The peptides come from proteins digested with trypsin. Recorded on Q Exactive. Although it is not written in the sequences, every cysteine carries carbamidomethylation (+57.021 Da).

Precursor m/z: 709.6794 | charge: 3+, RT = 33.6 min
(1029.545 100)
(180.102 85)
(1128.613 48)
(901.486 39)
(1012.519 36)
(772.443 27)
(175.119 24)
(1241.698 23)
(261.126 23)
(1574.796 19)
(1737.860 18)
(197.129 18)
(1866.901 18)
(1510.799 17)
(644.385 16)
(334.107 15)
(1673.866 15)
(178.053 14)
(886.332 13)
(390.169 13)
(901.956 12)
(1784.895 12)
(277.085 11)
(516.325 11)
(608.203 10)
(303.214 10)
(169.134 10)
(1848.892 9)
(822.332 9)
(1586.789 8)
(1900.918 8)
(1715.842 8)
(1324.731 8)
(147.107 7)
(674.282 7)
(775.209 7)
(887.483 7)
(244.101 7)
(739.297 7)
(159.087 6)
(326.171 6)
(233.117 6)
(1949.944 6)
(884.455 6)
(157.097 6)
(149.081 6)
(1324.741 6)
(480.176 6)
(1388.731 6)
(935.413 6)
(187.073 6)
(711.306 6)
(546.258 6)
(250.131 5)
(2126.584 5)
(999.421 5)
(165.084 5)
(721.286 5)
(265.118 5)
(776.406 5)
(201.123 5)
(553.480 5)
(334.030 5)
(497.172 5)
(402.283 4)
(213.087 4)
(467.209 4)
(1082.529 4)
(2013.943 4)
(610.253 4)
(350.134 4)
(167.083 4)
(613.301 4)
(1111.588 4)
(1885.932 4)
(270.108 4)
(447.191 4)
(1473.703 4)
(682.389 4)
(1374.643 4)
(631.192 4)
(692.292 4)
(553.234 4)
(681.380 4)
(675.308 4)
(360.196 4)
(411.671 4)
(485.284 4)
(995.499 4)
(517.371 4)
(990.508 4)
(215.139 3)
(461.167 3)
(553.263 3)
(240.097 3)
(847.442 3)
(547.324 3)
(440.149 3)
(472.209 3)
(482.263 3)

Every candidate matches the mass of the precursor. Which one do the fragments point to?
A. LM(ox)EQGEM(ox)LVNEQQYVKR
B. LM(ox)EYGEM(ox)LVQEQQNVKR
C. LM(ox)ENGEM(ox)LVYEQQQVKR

B. Matched b and y ions stand at 8 for A, 22 for B and 8 for C.

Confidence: 99%
Assignments: y(1) (175.119), int. GE (187.073), b(2)-CH4SO (197.129), b(2) (261.126), int. M(ox)E (277.085), y(2) (303.214), b(3)-CH4SO (326.171), int. GEM(ox) (334.107), int. EYG (350.134), int. M(ox)LV (360.196), b(3) (390.169), y(3) (402.283), int. M(ox)EY (440.149), int. GEM(ox)L (447.191), int. M(ox)EYG (497.172), y(4) (516.325), b(5)-CH4SO (546.258), b(4) (553.234), b(5) (610.253), y(5) (644.385), a(6) (711.306), b(6)-H2O (721.286), b(6) (739.297), y(6) (772.443), b(7)-CH4SO (822.332), y(7)-NH3 (884.455), b(7) (886.332), y(7) (901.486), b(8)-CH4SO (935.413), b(8) (999.421), y(8)-NH3 (1012.519), y(8) (1029.545), y(9)-NH3 (1111.588), y(9) (1128.613), y(10) (1241.698), y(11)-CH4SO (1324.731), y(11) (1388.731), y(13)-CH4SO (1510.799), y(13) (1574.796), y(14)-CH4SO (1673.866), y(14) (1737.860), y(15)-H2O (1848.892), y(15) (1866.901), y(16)-CH4SO (1949.944), y(16) (2013.943)